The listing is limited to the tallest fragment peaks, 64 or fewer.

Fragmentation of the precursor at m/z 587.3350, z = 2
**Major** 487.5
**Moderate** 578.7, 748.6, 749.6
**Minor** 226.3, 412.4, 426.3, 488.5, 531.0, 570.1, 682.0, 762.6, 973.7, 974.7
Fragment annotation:
412.4 y4+
426.3 b4+
487.5 y10++
531.0 y11++
578.7 precursor-H2O++
748.6 y8+
749.6 y8+ isotope
762.6 b8+
973.7 y10+
974.7 y10+ isotope
ID: ISPQPPAAPPAK - 90%
Molecular formula: C54H88N14O15; Calculated monoisotopic mass: 1172.6554 Da; From protein: Mitochondrial import receptor subunit TOM40-1 (SELMODRAFT_180110, D8QNZ8); Species: Selaginella moellendorffii

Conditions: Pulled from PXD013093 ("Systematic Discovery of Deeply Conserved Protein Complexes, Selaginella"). The sample was prepared from Selaginella moellendorffii. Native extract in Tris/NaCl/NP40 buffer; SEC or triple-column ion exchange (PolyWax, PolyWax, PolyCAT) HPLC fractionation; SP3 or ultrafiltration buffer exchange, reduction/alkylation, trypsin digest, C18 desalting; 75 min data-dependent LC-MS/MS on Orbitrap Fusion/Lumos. Digestion enzyme: trypsin. Mass spectrometer: Orbitrap Fusion Lumos. Fragments were measured at unit resolution, so match them within 0.5 m/z.